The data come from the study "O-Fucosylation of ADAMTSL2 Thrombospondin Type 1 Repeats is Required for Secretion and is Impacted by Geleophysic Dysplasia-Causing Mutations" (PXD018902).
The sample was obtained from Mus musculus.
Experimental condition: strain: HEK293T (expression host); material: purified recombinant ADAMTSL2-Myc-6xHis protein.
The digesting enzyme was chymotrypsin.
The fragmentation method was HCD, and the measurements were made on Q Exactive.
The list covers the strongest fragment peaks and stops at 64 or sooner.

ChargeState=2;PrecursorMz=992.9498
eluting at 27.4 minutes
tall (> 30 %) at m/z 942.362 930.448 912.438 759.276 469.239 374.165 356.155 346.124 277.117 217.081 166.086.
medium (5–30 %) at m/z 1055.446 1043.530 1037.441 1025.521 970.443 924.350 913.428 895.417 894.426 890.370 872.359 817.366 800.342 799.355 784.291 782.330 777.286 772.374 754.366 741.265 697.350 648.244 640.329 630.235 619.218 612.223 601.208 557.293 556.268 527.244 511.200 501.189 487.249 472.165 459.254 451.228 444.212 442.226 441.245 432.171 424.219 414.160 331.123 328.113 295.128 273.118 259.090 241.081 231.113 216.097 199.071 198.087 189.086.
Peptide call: SANTISDQLLGTGSESEEF [99%]
Formula: C82H129N21O36 | Calculated mass: 1983.8909 Da | Matched intensity: 67% | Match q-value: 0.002 | Source protein: ADAMTS-like protein 2 (Adamtsl2, Q7TSK7) | Location: 461-479 | Protein's organism: Mus musculus | Precursor neutral mass: 1983.885 Da | Order taken from the database: S1-N3, S6-Q8, G11-T12, G13-E15, S16-E17
Fragment matches:
166.086,y1
295.128,y2
511.200,y4
784.291,y7
942.362,y9
1055.446,y10
273.118,b3
374.165,b4
487.249,b5
817.366,b8
930.448,b9
1043.530,b10
277.117,y2-H2O
924.350,y9-H2O
1037.441,y10-H2O
356.155,b4-H2O
469.239,b5-H2O
556.268,b6-H2O
799.355,b8-H2O
800.342,b8-NH3
912.438,b9-H2O
913.428,b9-NH3
1025.521,b10-H2O
459.254,a5
189.086,int SE-CO
198.087,int NT-H2O
199.071,int SE-H2O
216.097,int NT
217.081,int SE
241.081,int EE-H2O
259.090,int EE
328.113,int ESE-H2O
331.123,int SDQ
346.124,int ESE